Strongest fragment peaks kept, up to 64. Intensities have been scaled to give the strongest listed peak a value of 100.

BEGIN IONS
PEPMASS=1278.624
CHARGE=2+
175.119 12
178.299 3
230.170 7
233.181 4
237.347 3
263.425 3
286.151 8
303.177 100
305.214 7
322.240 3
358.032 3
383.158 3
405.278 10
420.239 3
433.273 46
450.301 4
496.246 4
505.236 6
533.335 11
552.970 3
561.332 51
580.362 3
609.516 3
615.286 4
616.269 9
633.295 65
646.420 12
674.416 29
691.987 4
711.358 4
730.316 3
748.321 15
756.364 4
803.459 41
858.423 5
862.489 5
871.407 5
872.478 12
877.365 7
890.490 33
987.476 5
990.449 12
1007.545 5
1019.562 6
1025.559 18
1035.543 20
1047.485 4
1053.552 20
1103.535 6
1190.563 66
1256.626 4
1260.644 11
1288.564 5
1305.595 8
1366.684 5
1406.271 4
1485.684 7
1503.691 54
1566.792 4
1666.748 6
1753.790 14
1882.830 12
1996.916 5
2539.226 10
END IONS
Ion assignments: y1 at 175.119 | y2 at 303.177 | y4 at 505.236 | y5 at 633.295 | y6 at 748.321 | y7 at 877.365 | y8 at 990.449 | y9 at 1103.535 | y10 at 1190.563 | y11 at 1305.595 | y13 at 1503.691 | y14 at 1666.748 | y15 at 1753.790 | y16 at 1882.830 | b1 at 433.273 | b2 at 561.332 | b3 at 674.416 | b4 at 803.459 | b5 at 890.490 | b6 at 1053.552 | b9 at 1366.684 | b11 at 1566.792 | y2-NH3 at 286.151 | y5-H2O at 615.286 | y5-NH3 at 616.269 | y6-H2O at 730.316 | y11-NH3 at 1288.564 | y13-H2O at 1485.684 | b5-H2O at 872.478 | b6-H2O at 1035.543 | a1 at 405.278 | a2 at 533.335 | a3 at 646.420 | a5 at 862.489 | a6 at 1025.559 | whole tag at 305.214
Putative IDs:
- [TMTpro]-QQIESYPTDSILEDQSDQR: 99%
Intensity explained: 86%
Protein: SWI/SNF-related matrix-associated actin-dependent regulator of chromatin subfamily B member 1 (Smarcb1, Q9Z0H3)
Position in protein: 243-261
Residues whose order the peaks leave open: P7-T8, S16-D17

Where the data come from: Sample origin: Mus musculus. The sample: strain: C57BL/6J; genotype: wild type; mixed in run: ages 6, 15, 24 and 30 months. The digesting enzyme was trypsin. Source instrument: Orbitrap Fusion Lumos.